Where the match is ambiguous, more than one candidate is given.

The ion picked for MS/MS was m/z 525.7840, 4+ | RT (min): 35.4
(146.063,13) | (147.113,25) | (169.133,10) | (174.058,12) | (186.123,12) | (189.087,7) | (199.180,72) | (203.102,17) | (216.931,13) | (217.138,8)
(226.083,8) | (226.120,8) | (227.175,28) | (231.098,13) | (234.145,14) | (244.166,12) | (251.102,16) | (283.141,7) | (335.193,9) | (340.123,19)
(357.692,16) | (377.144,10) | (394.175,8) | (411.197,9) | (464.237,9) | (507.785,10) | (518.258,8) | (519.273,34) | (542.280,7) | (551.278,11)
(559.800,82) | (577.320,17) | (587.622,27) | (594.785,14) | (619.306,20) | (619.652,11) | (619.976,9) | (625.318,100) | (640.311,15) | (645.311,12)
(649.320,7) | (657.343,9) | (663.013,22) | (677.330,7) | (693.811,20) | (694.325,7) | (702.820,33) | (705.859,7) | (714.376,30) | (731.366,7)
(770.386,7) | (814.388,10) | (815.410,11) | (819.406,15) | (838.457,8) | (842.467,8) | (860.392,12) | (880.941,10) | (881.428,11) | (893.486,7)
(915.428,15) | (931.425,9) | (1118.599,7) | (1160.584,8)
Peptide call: LLLMSRNEEATKHLETSK
Certainty: firm
Modified residues: none
Formula: C89H154N26O30S
Precursor error: +1.1 ppm
Explained intensity: 39%
Bonds covered: 12 of 17
Protein match: RNA-binding protein FXR2 (Fxr2, Q9WVR4)
Species: Mus musculus
Observed mass: 2099.107 Da
Fragment ions:
147.113: y1
199.180: a2
227.175: b2
234.145: y2
335.193: y3
357.692: y6++
464.237: y4
507.785: y9++
577.320: y5
587.622: y15+++
625.318: y16+++
663.013: y17+++
714.376: y6
815.410: y14++
842.467: y7
880.941: y15++

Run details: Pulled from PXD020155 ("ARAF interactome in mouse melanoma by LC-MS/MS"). Biological source: Mus musculus. The sample: strain: NRAS-mutated mouse melanoma cells; material: cultured melanoma cells; medium: HAM F-12 with 10% fetal bovine serum; extract: anti-ARAF immunoprecipitation, on-bead tryptic digest. Proteolysis: trypsin. Instrument: Q Exactive HF-X (fragmentation by HCD).